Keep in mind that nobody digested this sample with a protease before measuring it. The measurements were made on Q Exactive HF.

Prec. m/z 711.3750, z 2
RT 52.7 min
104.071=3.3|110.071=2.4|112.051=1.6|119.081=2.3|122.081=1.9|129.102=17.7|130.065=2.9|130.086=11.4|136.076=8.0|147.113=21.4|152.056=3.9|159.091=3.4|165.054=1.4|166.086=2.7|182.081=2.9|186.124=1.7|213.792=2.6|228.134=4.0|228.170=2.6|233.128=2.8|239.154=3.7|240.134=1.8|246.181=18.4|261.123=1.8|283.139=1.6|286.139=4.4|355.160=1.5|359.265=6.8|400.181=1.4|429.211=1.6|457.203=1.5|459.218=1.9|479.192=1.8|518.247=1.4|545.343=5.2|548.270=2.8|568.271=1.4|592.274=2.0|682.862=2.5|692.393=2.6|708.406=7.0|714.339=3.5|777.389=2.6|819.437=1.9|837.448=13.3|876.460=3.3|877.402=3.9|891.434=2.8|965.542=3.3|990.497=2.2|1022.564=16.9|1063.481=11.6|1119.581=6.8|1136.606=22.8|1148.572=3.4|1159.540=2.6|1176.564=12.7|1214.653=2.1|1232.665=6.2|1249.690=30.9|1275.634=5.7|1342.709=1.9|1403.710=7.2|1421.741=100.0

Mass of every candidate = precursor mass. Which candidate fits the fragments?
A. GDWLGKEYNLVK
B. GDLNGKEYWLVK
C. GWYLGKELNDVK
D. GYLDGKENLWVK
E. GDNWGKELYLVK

GDLNGKEYWLVK, option B. How many b and y ions match? 8 for A, 19 for B, 5 for C, 8 for D and 8 for E.

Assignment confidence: near certain
Assignments:
m/z 147.11: y1 +K
m/z 246.18: y2 +V
m/z 359.27: y3 +L
m/z 545.34: y4 +W
m/z 708.41: y5 +Y
m/z 837.45: y6 +E
m/z 965.54: y7 +K
m/z 1022.56: y8 +G
m/z 1136.61: y9 +N
m/z 1249.69: y10 +L
m/z 682.86: y11²⁺ +D
m/z 286.14: b3 +GDL
m/z 400.18: b4 +N
m/z 457.20: b5 +G
m/z 714.34: b7 +KE
m/z 877.40: b8 +Y
m/z 1063.48: b9 +W
m/z 1176.56: b10 +L
m/z 1275.63: b11 +V
m/z 129.10: y1-H2O
m/z 130.09: y1-NH3
m/z 228.17: y2-H2O
m/z 819.44: y6-H2O
m/z 1119.58: y9-NH3
m/z 1232.67: y10-NH3
m/z 568.27: b6-NH3
m/z 1159.54: b10-NH3
m/z 429.21: a5
m/z 1148.57: a10
m/z 1421.74: prec
m/z 186.12: int. GK
m/z 228.13: int. LN
m/z 479.19: int. EYW
m/z 592.27: int. EYWL
m/z 136.08: Imm-Y
m/z 159.09: Imm-W